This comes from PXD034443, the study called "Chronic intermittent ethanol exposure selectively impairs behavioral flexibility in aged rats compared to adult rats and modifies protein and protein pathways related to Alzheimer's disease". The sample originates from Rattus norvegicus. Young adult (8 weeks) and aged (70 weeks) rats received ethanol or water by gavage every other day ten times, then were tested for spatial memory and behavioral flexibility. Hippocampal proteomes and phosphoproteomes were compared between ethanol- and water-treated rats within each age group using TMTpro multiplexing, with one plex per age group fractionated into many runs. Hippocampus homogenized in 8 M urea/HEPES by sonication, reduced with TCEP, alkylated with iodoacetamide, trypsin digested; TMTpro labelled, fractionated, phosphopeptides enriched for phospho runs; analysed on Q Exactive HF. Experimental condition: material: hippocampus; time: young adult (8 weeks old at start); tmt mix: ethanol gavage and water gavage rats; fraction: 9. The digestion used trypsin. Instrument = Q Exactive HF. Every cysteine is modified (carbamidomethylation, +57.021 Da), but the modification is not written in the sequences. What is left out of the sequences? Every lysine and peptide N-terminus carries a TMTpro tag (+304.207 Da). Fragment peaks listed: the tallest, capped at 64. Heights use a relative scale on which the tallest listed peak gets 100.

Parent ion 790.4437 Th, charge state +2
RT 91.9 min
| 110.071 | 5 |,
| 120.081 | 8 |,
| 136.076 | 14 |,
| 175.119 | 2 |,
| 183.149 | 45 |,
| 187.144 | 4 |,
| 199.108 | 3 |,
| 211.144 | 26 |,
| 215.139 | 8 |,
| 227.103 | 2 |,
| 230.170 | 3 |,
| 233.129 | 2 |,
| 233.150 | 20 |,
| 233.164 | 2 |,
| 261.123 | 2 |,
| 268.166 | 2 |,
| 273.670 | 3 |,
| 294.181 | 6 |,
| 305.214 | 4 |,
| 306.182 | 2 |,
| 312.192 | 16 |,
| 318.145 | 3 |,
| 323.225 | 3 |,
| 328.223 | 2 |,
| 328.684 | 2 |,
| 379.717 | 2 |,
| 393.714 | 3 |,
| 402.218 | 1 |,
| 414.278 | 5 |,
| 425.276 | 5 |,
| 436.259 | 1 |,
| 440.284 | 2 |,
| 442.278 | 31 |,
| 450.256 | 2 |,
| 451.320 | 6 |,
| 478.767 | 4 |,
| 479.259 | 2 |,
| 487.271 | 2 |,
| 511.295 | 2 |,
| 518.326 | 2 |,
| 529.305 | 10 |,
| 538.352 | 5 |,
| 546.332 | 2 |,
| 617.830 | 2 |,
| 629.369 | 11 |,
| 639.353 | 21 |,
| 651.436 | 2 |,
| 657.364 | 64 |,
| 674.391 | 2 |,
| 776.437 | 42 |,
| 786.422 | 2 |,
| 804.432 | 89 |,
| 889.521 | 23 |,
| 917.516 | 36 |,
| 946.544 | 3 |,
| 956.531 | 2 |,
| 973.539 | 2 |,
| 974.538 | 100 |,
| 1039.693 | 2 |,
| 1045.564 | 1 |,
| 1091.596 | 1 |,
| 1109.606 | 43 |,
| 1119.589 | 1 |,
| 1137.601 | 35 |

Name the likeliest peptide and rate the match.
HSQFIGYPITL, high, 99%

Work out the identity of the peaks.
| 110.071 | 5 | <Imm-H>,
| 120.081 | 8 | <Imm-F>,
| 136.076 | 14 | <Imm-Y>,
| 175.119 | 2 | <unassigned>,
| 183.149 | 45 | <internal-PI-CO>,
| 187.144 | 4 | <unassigned>,
| 199.108 | 3 | <unassigned>,
| 211.144 | 26 | <internal-PI>,
| 215.139 | 8 | <y2-H2O>,
| 227.103 | 2 | <unassigned>,
| 230.170 | 3 | <unassigned>,
| 233.129 | 2 | <internal-YP-CO>,
| 233.150 | 20 | <y2>,
| 233.164 | 2 | <unassigned>,
| 261.123 | 2 | <internal-YP>,
| 268.166 | 2 | <unassigned>,
| 273.670 | 3 | <unassigned>,
| 294.181 | 6 | <internal-PIT-H2O>,
| 305.214 | 4 | <cleaved tag>,
| 306.182 | 2 | <unassigned>,
| 312.192 | 16 | <internal-PIT>,
| 318.145 | 3 | <internal-GYP>,
| 323.225 | 3 | <unassigned>,
| 328.223 | 2 | <y3-H2O>,
| 328.684 | 2 | <unassigned>,
| 379.717 | 2 | <unassigned>,
| 393.714 | 3 | <unassigned>,
| 402.218 | 1 | <unassigned>,
| 414.278 | 5 | <a1>,
| 425.276 | 5 | <y4-H2O>,
| 436.259 | 1 | <unassigned>,
| 440.284 | 2 | <unassigned>,
| 442.278 | 31 | <b1>,
| 450.256 | 2 | <b5-H2O++>,
| 451.320 | 6 | <unassigned>,
| 478.767 | 4 | <b6-H2O++>,
| 479.259 | 2 | <b6-NH3++>,
| 487.271 | 2 | <unassigned>,
| 511.295 | 2 | <b2-H2O>,
| 518.326 | 2 | <unassigned>,
| 529.305 | 10 | <b2>,
| 538.352 | 5 | <unassigned>,
| 546.332 | 2 | <unassigned>,
| 617.830 | 2 | <b8++>,
| 629.369 | 11 | <a3>,
| 639.353 | 21 | <b3-H2O>,
| 651.436 | 2 | <unassigned>,
| 657.364 | 64 | <b3>,
| 674.391 | 2 | <unassigned>,
| 776.437 | 42 | <a4>,
| 786.422 | 2 | <b4-H2O>,
| 804.432 | 89 | <b4>,
| 889.521 | 23 | <a5>,
| 917.516 | 36 | <b5>,
| 946.544 | 3 | <a6>,
| 956.531 | 2 | <b6-H2O>,
| 973.539 | 2 | <unassigned>,
| 974.538 | 100 | <b6>,
| 1039.693 | 2 | <unassigned>,
| 1045.564 | 1 | <unassigned>,
| 1091.596 | 1 | <unassigned>,
| 1109.606 | 43 | <a7>,
| 1119.589 | 1 | <b7-H2O>,
| 1137.601 | 35 | <b7>

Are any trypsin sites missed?
There are none.

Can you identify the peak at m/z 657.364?
That's b3 at m/z 657.364, in other words the first 3 residues (HSQ), charge 1+.

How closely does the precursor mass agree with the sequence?
The calculated m/z equals 790.4438; accordingly, the error equals -0.1 ppm.

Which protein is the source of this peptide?
Heat shock protein HSP 90-alpha (Hsp90aa1, P82995), residues 210 to 220 (not unique: other genes encoding it, 5).